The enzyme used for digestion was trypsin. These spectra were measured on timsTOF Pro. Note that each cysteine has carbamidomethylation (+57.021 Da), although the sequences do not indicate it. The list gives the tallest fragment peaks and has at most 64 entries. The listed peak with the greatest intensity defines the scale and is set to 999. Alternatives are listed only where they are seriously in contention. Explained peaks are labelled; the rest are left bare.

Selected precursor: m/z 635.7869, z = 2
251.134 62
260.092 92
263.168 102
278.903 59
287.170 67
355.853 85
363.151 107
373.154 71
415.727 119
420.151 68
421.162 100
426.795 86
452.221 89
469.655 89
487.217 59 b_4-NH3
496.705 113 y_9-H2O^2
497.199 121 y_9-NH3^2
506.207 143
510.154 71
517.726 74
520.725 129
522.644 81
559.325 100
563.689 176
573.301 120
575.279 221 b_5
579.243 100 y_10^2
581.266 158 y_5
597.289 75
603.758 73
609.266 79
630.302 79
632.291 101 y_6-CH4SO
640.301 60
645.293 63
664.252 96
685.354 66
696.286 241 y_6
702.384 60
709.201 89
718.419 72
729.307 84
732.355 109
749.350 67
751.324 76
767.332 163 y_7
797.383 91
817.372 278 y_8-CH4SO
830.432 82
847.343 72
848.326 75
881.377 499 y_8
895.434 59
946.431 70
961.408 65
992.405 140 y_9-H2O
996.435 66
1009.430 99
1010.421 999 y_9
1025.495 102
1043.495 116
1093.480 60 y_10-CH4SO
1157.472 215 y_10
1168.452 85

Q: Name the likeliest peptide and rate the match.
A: IFENADSTAM(ox)R
Confidence in the match: very strong, 99%
Alternative assignments: -

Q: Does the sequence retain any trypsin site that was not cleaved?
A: There are none.

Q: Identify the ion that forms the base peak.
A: The peak at m/z 1010.421 belongs to y_9, i.e. the last 9 residues (ENADSTAMR), charge 1+.

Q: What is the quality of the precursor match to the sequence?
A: The theoretical value, m/z 635.7903, yields a relative error of -5.3 ppm.